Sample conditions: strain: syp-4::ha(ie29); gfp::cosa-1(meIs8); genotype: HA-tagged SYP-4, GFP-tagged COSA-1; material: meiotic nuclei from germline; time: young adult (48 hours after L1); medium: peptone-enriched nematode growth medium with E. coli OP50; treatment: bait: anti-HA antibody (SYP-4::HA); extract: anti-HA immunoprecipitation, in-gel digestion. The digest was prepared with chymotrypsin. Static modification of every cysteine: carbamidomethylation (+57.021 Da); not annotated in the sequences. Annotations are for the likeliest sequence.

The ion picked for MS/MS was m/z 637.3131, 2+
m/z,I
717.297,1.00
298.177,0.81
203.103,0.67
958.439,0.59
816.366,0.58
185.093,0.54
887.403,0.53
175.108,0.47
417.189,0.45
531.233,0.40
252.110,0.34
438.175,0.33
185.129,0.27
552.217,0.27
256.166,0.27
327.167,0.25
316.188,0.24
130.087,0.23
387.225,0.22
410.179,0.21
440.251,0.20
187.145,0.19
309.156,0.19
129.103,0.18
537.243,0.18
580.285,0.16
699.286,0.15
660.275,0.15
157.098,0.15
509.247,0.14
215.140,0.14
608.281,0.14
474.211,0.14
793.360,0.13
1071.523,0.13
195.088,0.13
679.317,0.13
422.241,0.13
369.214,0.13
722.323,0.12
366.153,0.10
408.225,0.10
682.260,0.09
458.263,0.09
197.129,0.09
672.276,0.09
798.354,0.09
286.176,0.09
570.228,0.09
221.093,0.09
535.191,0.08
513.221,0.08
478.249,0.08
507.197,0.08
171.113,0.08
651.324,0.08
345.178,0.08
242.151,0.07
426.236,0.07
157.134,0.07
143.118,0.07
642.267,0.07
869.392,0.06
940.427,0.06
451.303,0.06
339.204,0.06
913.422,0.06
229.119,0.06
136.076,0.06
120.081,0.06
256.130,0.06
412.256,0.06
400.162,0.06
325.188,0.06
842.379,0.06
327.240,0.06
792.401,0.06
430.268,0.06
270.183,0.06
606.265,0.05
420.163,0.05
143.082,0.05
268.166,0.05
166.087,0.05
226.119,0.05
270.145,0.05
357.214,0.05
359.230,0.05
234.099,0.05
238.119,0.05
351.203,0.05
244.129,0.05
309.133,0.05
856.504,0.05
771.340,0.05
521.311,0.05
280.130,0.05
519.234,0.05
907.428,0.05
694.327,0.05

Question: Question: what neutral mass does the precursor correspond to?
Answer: Result 1272.612 Da; calc: (m/z − 1.00728) × 2.

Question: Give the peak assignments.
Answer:
y7 717.297
b3-H2O 298.177
b2 203.103
y10 958.439
y8 816.366
b2-H2O 185.093
y9 887.403
a2 175.108
y3 417.189
y5 531.233
int HN 252.110
int IA 185.129
int IAA 256.166
b3 316.188
b4 387.225
b5-H2O 440.251
int TI-CO 187.145
int VG-CO 129.103
y7-H2O 699.286
y6 660.275
int VG 157.098
int TI 215.140
y4 474.211
y11 1071.523
int GH 195.088
b4-H2O 369.214
int GGHN 366.153
b5 458.263
int TI-H2O 197.129
y8-H2O 798.354
int TIA 286.176
int AV 171.113
int AAV 242.151
int IA-CO 157.134
int AV-CO 143.118
y6-H2O 642.267
y9-H2O 869.392
y10-H2O 940.427
Imm-F 120.081
y3-NH3 400.162
a5 430.268
int AA 143.082
int TIA-H2O 268.166
y1 166.087
int TIAA 357.214
a4 359.230
int GHN 309.133
y2 280.130

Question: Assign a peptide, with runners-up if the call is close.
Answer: TTIAAVGEGGHNF
Est. probability: 0.99

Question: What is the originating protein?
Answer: Delta(9)-fatty-acid desaturase fat-6 (fat-6, G5EGN2), residues 265 to 277.

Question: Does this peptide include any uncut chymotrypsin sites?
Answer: None present.